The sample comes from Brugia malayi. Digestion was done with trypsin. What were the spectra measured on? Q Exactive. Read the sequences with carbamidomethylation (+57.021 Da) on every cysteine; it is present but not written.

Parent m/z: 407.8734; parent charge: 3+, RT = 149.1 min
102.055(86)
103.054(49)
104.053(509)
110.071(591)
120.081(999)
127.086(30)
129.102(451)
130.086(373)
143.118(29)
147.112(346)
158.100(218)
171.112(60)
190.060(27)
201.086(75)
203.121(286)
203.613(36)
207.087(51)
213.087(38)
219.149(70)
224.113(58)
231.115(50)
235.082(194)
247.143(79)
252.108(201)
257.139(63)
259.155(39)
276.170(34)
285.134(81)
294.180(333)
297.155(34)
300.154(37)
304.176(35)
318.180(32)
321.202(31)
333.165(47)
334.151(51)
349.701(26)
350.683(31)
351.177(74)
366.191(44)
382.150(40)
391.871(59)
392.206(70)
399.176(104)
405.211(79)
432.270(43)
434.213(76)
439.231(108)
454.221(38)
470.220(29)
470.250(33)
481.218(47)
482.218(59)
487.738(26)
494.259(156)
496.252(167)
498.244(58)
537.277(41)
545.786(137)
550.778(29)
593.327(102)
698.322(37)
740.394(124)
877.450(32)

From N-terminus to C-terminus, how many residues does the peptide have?
It has 10 residues.

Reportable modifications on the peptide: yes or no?
No.

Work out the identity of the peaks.
Imm-F 120.08, Imm-H 110.07, Imm-M 104.05, y1-18 129.10, y1-17 130.09, y1 147.11, y2 294.18, a2 203.12, internal NH 252.11, y8(2+) 496.25, y4 494.26, y9(2+) 545.79, y6 740.39, y7(2+) 439.23, internal NHF 399.18, y5 593.33, Imm-E 102.06, internal HF 285.13, internal FV 247.14, y3-18 405.21, internal AE 201.09, internal VNH 351.18, internal FV-28 219.15, internal HF-28 257.14, internal VA 171.11, b4 482.22, internal VNHF 498.24, internal NH-28 224.11, b2 231.12, y9-17(2+) 537.28, a4 454.22, internal VAE 300.15, y2-18 276.17, internal FVA 318.18, y7 877.45, internal VA-28 143.12, y8-17(2+) 487.74

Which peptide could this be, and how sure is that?
MVNHFVAEFK
Confidence: 0.99

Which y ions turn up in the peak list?
y1, y2, y4, y5, y6, y7, y8 and y9.

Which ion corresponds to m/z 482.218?
m/z 482.218 is due to b4, that is, the first 4 residues (MVNH), charge 1+.

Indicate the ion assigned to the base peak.
m/z 120.081 is Imm-F: the immonium ion of phenylalanine.